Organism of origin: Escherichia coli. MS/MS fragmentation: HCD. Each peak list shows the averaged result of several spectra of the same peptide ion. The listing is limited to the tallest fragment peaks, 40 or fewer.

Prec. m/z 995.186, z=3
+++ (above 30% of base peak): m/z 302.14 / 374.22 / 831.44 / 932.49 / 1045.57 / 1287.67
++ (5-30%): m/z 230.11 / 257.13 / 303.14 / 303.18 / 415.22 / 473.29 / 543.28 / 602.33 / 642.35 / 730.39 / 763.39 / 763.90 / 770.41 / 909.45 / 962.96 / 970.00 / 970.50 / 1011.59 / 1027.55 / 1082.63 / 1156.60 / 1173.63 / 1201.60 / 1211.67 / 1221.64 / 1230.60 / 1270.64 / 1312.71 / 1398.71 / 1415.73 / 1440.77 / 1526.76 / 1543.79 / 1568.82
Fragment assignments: 303.18 is y2 | 374.22 is y3 | 473.29 is y4 | 602.33 is y5 | 730.39 is y6 | 831.44 is y7 | 932.49 is y8 | 1045.57 is y9 | 1173.63 is y10 | 1287.67 is y11 | 1415.73 is y12 | 1543.79 is y13 | 302.14 is b3 | 415.22 is b4 | 543.28 is b5 | 642.35 is b6 | 770.41 is b7 | 1011.59 is b9 | 1082.63 is b10 | 1211.67 is b11 | 1312.71 is b12 | 1440.77 is b13 | 1568.82 is b14 | 970.00 is b17²⁺ | 1027.55 is y9-H2O | 1156.60 is y10-NH3 | 1270.64 is y11-NH3 | 1398.71 is y12-NH3 | 1526.76 is y13-NH3 | 763.39 is y13-H2O²⁺ | 230.11 is internal TQ | 257.13 is internal QQ | 303.14 is b3+i | 763.90 is y13-H2O²⁺+i | 970.50 is b17²⁺+i
Best candidate: TAELQVQKLAETQQQNQLTTQEVAQR (prob. 99%)
Modifications: none
Bond coverage: 21 of 25